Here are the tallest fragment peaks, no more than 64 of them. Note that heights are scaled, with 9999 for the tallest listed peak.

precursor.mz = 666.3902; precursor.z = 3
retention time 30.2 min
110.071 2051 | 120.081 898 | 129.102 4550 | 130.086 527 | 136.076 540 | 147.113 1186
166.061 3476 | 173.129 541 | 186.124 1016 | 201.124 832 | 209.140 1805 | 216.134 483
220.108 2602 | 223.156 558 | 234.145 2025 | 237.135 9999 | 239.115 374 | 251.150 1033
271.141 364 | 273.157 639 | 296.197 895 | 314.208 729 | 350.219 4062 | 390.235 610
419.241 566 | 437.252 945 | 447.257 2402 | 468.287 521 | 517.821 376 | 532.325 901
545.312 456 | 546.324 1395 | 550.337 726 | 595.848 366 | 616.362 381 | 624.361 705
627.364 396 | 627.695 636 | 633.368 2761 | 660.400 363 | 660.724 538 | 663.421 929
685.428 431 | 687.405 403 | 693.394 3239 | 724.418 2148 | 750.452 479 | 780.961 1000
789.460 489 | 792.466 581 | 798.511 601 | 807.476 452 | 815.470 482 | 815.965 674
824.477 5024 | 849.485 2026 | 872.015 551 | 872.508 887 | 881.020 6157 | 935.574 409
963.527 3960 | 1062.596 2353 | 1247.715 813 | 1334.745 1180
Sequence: VHLSILSGKVNGVFVGGVSK
Match confidence: 0.99
Precursor mass error: +0.9 ppm
Explained intensity: 88%
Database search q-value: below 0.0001
Protein match: Putative lipoprotein (Amuc_2001, B2UP41)
Protein's organism: Akkermansia muciniphila
Precursor neutral mass: 1996.149 Da
Peak labels: 110.071 imm. H; 120.081 imm. F; 129.102 y1-18; 130.086 y1-17; 147.113 y1; 173.129 internal LS-28; 186.124 internal GK; 201.124 internal LS; 209.140 a2; 216.134 y2-18; 223.156 internal HL-28; 234.145 y2; 237.135 b2; 251.150 internal HL; 271.141 internal VNG; 273.157 internal SGK; 296.197 internal LSI-18; 314.208 internal LSI; 350.219 b3; 390.235 y4; 419.241 b4-18; 437.252 b4; 447.257 y5; 468.287 b9^2; 517.821 b10^2; 532.325 b5-18; 546.324 y6; 550.337 b5; 595.848 y12^2; 624.361 y13^2; 633.368 y19^3; 663.421 b6; 693.394 y7; 724.418 y15^2; 750.452 b7; 780.961 y16^2; 789.460 b8-18; 792.466 y8; 807.476 b8; 815.470 y17-18^2; 815.965 y17-17^2; 824.477 y17^2; 849.485 y9; 872.015 y18-18^2; 872.508 y18-17^2; 881.020 y18^2; 935.574 b9; 963.527 y10; 1062.596 y11; 1247.715 y13; 1334.745 y14

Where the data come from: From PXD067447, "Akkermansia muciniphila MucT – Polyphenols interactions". Organism of origin: Akkermansia muciniphila ATCC BAA-835. Digestion was done with trypsin. Instrument: Orbitrap Exploris 480, HCD.